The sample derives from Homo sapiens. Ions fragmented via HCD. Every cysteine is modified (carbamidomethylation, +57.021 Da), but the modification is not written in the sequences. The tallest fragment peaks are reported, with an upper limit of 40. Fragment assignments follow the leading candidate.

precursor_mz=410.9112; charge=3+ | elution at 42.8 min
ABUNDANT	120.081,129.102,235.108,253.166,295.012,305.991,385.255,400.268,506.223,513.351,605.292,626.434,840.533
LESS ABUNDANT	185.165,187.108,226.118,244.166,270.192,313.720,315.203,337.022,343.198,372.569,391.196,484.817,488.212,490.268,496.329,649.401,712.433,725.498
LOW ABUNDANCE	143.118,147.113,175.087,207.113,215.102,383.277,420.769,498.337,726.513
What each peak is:
- imm(F), 120.081
- y1-H2O, 129.102
- y1, 147.113
- DV-CO internal, 187.108
- DV internal, 215.102
- a2, 235.108
- y2, 244.166
- LR internal, 270.192
- y5²⁺, 313.720
- KDV internal, 343.198
- y9³⁺, 372.569
- LLR internal, 383.277
- b3, 391.196
- y3, 400.268
- y7²⁺, 420.769
- y8²⁺, 484.817
- b4-H2O, 488.212
- FKDV internal, 490.268
- y4-NH3, 496.329
- b4, 506.223
- y4, 513.351
- b5, 605.292
- y5, 626.434
- y6, 725.498
- y7, 840.533
Candidate: DFKDVLLRPK (99%)
Modifications: none
Monoisotopic mass: 1229.7132 Da
Precursor neutral mass: 1229.712 Da
Order not shown by the fragments: none